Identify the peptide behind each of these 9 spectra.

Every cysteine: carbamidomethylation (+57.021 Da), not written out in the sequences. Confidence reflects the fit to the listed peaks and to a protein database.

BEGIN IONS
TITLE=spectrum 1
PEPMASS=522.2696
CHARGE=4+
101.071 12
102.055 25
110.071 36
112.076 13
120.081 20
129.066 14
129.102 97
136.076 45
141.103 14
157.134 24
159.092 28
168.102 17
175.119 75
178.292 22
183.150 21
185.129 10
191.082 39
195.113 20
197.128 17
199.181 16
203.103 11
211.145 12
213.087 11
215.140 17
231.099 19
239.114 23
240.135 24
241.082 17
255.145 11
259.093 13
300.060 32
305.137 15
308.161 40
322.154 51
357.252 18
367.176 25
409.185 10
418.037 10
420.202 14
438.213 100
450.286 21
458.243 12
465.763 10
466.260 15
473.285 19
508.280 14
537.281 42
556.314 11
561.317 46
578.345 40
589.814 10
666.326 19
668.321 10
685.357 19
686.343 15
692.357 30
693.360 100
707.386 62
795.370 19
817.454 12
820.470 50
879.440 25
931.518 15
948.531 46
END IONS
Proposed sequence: HTQAVEELTEQLEQFKR 99%
Fragment matches: 175.119 is y1, 450.286 is y3, 578.345 is y4, 707.386 is y5, 820.470 is y6, 948.531 is y7, 589.814 is y9²⁺, 239.114 is b2, 367.176 is b3, 438.213 is b4, 537.281 is b5, 666.326 is b6, 795.370 is b7, 561.317 is y4-NH3, 931.518 is y7-NH3, 465.763 is y7-H2O²⁺, 466.260 is y7-NH3²⁺, 420.202 is b4-H2O, 197.128 is int(LT-H2O), 203.103 is int(TE-CO), 213.087 is int(TE-H2O), 215.140 is int(LT), 231.099 is int(TE), 241.082 is int(EE-H2O), 259.093 is int(EE), 101.071 is imm Q, 102.055 is imm E, 110.071 is imm H, 120.081 is imm F

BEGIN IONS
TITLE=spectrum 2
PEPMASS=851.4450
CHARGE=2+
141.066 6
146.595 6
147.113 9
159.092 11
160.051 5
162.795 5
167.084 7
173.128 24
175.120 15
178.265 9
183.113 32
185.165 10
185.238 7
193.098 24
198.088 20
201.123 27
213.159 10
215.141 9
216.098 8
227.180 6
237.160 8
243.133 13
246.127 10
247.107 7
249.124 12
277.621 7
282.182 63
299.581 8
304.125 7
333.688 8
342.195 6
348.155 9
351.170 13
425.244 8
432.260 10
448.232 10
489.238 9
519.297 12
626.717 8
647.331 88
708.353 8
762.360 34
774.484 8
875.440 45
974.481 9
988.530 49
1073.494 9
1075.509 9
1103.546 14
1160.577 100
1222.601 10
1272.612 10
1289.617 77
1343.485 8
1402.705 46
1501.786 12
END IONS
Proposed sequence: VTVLEGDILDAQCLR 99%
Fragment matches: 175.120 is y1, 448.232 is y3, 647.331 is y5, 762.360 is y6, 875.440 is y7, 988.530 is y8, 1103.546 is y9, 1160.577 is y10, 1289.617 is y11, 1402.705 is y12, 1501.786 is y13, 201.123 is b2, 1272.612 is y11-NH3, 183.113 is b2-H2O, 282.182 is b3-H2O, 173.128 is a2, 185.165 is int(VL-CO), 213.159 is int(VL), 215.141 is int(LE-CO), 243.133 is int(LE)

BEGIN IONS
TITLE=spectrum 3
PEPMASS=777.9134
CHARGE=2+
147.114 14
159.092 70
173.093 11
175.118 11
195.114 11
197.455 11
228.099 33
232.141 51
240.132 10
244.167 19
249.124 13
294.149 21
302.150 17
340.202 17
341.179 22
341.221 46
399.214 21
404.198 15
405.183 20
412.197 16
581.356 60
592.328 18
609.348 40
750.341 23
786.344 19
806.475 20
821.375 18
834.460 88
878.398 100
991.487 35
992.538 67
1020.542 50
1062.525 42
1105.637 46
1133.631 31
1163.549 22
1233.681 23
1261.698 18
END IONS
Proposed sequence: QNRPIPQWIQM[Oxidation]K 99%
Fragment matches: 147.114 is y1, 294.149 is y2, 399.214 is b3, 609.348 is b5, 834.460 is b7, 1020.542 is b8, 1133.631 is b9, 1261.698 is b10, 404.198 is y3-H2O, 405.183 is y3-NH3, 592.328 is b5-NH3, 581.356 is a5, 1105.637 is a9, 412.197 is int(PQW), 159.092 is imm W

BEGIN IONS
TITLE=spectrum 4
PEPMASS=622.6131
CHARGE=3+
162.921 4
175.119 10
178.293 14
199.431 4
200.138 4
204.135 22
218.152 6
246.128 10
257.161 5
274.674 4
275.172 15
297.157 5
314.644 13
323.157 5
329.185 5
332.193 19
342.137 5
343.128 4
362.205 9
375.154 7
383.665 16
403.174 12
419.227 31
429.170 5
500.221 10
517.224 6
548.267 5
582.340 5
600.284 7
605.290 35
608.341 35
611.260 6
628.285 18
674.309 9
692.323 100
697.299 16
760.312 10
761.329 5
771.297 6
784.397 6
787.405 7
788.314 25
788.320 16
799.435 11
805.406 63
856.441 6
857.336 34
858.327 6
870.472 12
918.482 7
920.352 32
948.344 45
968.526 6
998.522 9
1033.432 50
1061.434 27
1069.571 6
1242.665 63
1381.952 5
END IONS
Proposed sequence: NNRDQCCIISGESGAGK 99%
Fragment matches: 204.135 is y2, 275.172 is y3, 332.193 is y4, 419.227 is y5, 548.267 is y6, 605.290 is y7, 692.323 is y8, 805.406 is y9, 918.482 is y10, 500.221 is b4, 628.285 is b5, 314.644 is b5²⁺, 788.314 is b6, 948.344 is b7, 1061.434 is b8, 257.161 is y3-H2O, 674.309 is y8-H2O, 787.405 is y9-H2O, 611.260 is b5-NH3, 600.284 is a5, 760.312 is a6, 920.352 is a7, 1033.432 is a8

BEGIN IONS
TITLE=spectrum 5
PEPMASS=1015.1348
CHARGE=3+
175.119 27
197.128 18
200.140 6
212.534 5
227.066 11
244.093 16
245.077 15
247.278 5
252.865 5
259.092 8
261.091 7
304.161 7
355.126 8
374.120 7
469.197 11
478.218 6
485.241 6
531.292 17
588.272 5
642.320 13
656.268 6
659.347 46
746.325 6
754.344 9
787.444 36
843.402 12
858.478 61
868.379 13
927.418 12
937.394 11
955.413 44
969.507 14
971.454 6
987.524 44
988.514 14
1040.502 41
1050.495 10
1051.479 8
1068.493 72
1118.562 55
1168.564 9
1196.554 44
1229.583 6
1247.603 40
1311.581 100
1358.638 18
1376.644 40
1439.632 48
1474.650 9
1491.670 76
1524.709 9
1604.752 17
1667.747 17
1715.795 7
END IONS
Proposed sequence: [Gln->pyro-Glu]-QLEDERNSLQDQLDEEMEAKQNLER 99%
Fragment matches: 175.119 is y1, 304.161 is y2, 531.292 is y4, 659.347 is y5, 787.444 is y6, 858.478 is y7, 987.524 is y8, 1118.562 is y9, 1247.603 is y10, 1376.644 is y11, 1491.670 is y12, 1604.752 is y13, 469.197 is b4, 754.344 is b6, 868.379 is b7, 955.413 is b8, 1068.493 is b9, 1196.554 is b10, 1311.581 is b11, 1439.632 is b12, 1667.747 is b14, 642.320 is y5-NH3, 969.507 is y8-H2O, 1229.583 is y10-H2O, 1358.638 is y11-H2O, 1474.650 is y12-NH3, 1715.795 is y14-NH3, 937.394 is b8-H2O, 1050.495 is b9-H2O, 1051.479 is b9-NH3, 197.128 is a2, 927.418 is a8, 1040.502 is a9, 1168.564 is a10, 200.140 is int(AK), 227.066 is int(ED-H2O), 244.093 is int(QD), 245.077 is int(ED), 259.092 is int(EE), 261.091 is int(EM), 374.120 is int(EDE)

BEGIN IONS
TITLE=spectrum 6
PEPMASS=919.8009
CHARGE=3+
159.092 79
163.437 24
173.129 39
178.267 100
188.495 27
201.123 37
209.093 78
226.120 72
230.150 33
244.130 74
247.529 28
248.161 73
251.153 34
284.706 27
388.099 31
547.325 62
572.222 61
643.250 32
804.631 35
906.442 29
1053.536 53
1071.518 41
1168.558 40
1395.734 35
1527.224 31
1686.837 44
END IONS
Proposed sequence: DKTEFSIIHYAGKVDYNASAWLTK 90%
Fragment matches: 248.161 is y2, 547.325 is y4, 1053.536 is y9, 1168.558 is y10, 1395.734 is y12, 1686.837 is y15, 244.130 is b2, 230.150 is y2-H2O, 226.120 is b2-H2O, 173.129 is int(SI-CO), 201.123 is int(SI), 251.153 is int(IH), 159.092 is imm W

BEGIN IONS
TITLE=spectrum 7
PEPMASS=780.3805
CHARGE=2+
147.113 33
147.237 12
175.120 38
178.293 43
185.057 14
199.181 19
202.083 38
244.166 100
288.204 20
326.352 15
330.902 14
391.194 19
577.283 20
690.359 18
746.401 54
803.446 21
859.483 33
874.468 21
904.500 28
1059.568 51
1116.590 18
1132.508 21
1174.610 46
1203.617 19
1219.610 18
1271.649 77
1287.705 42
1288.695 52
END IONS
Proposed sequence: NSSPDEALSLEEIR 99%
Fragment matches: 175.120 is y1, 288.204 is y2, 746.401 is y6, 859.483 is y7, 1059.568 is y9, 1174.610 is y10, 1271.649 is y11, 202.083 is b2, 185.057 is b2-NH3

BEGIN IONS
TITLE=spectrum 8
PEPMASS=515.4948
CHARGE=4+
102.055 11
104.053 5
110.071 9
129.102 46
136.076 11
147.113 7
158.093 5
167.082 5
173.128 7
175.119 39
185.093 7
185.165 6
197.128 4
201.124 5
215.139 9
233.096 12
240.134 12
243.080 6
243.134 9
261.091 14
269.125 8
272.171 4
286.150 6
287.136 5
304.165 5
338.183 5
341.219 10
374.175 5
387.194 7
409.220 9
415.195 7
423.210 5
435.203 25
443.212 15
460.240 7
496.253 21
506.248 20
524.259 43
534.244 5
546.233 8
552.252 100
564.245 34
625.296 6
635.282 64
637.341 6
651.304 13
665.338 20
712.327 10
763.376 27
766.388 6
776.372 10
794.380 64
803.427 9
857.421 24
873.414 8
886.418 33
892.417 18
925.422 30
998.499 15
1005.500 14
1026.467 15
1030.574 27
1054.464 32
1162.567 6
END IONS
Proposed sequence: EREHLEMELEKAEMER 99%
Fragment matches: 175.119 is y1, 304.165 is y2, 435.203 is y3, 564.245 is y4, 635.282 is y5, 763.376 is y6, 892.417 is y7, 1005.500 is y8, 286.150 is b2, 415.195 is b3, 552.252 is b4, 665.338 is b5, 794.380 is b6, 925.422 is b7, 1054.464 is b8, 158.093 is y1-NH3, 287.136 is y2-NH3, 546.233 is y4-H2O, 269.125 is b2-NH3, 534.244 is b4-H2O, 776.372 is b6-H2O, 102.055 is a1, 524.259 is a4, 637.341 is a5, 766.388 is a6, 1026.467 is a8, 215.139 is int(LE-CO), 233.096 is int(EM-CO), 243.080 is int(EM-H2O), 243.134 is int(LE), 261.091 is int(EM), 374.175 is int(LEM), 423.210 is int(REH), 104.053 is imm M, 110.071 is imm H

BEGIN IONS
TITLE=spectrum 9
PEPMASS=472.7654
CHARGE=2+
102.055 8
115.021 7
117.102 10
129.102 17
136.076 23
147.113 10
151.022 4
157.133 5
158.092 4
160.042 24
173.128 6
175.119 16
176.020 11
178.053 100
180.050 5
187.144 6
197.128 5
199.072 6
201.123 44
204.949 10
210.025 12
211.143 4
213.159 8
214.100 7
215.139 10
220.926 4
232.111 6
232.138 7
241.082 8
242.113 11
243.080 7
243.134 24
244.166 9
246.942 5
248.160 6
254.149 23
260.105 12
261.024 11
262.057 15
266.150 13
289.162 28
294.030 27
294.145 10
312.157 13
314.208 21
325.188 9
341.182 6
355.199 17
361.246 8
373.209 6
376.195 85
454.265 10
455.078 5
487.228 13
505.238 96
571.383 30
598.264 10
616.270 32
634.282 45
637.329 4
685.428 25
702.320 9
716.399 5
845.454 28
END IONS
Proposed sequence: VCNPIITK 85% or other 15%
Fragment matches: 147.113 is y1, 248.160 is y2, 361.246 is y3, 571.383 is y5, 685.428 is y6, 845.454 is y7, 260.105 is b2, 129.102 is y1-H2O, 232.111 is a2

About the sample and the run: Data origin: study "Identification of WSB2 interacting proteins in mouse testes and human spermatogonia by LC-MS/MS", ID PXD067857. The study's record names Homo sapiens and Mus musculus. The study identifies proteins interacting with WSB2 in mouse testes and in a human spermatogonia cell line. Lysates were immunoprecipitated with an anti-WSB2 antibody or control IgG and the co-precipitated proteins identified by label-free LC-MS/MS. Enzymatic digestion was performed using trypsin. Data were collected on Orbitrap Fusion Lumos. Fragments with a clear isotope pattern were recalculated as singly charged ions.